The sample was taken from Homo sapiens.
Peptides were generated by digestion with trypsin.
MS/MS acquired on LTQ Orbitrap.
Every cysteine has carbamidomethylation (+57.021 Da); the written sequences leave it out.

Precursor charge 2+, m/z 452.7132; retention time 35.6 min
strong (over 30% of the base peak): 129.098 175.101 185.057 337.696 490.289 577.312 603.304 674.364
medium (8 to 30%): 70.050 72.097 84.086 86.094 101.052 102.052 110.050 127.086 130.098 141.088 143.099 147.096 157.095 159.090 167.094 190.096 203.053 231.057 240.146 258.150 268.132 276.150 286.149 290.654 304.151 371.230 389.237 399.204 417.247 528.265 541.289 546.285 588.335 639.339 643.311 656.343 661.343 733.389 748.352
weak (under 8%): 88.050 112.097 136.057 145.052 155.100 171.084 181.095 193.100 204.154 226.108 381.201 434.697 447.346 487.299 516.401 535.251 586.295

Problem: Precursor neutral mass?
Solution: Applying (m/z − 1.00728) × 2 yields 903.412 Da.

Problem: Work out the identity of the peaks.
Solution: 276.150 (y2); 389.237 (y3); 490.289 (y4); 577.312 (y5); 674.364 (y6); 337.696 (y6++); 231.057 (b2); 258.150 (y2-H2O); 371.230 (y3-H2O); 656.343 (y6-H2O); 86.094 (L/I immonium)

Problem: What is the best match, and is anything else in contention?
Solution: DDPSTIEK
How sure: almost certain
Other contenders: none